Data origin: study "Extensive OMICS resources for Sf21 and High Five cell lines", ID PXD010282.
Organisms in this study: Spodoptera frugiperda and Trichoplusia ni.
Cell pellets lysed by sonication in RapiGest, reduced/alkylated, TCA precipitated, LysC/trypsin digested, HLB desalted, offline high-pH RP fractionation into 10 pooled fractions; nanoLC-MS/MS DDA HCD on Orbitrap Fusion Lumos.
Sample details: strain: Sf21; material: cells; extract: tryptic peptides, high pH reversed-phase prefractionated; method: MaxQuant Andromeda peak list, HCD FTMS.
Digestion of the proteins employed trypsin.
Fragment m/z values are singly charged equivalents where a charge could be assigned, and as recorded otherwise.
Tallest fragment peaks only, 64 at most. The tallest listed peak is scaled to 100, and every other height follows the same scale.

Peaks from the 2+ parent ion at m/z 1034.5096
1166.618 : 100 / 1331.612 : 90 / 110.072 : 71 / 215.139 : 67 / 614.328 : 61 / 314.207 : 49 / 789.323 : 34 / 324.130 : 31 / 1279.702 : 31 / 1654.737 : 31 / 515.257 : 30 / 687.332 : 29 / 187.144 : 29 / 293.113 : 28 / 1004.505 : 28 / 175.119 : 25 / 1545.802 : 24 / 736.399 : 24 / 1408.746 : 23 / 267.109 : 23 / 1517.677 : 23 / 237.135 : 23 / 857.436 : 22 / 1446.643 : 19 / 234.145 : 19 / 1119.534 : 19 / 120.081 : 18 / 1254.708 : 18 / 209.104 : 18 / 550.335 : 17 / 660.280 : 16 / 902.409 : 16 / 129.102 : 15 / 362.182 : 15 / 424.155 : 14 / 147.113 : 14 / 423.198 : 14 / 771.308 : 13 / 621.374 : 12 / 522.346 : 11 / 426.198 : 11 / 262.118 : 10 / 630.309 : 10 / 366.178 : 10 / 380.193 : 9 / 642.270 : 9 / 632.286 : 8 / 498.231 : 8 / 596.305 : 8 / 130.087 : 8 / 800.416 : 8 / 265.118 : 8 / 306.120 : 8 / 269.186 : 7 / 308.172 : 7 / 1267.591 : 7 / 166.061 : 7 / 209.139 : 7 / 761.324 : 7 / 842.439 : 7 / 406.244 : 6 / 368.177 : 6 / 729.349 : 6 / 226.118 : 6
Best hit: EYMVHELPQVLDVPQDR (prob. 0.99)
PTMs: none | Elemental formula: C91H142N24O29S | Monoisotopic mass: 2067.0095 Da | Precursor error: -2.4 ppm | Explained intensity: 43% | Cleavages seen: 11 of 16 | Order not fixed by the main ion series: E1-Y2, P8-V10, P14-D16
Interpreted peaks: 175.119 [y1]; 515.257 [y4]; 614.328 [y5]; 729.349 [y6]; 842.439 [y7]; 1166.618 [y10]; 1279.702 [y11]; 1408.746 [y12]; 1545.802 [y13]; 293.113 [b2]; 424.155 [b3]; 660.280 [b5]; 789.323 [b6]; 902.409 [b7]; 498.231 [y4-NH3]; 642.270 [b5-H2O]; 771.308 [b6-H2O]; 265.118 [a2]; 632.286 [a5]; 761.324 [a6]; 362.182 [int HEL-H2O]; 366.178 [int VHE]; 368.177 [int MVH]; 380.193 [int HEL]; 110.072 [immonium H]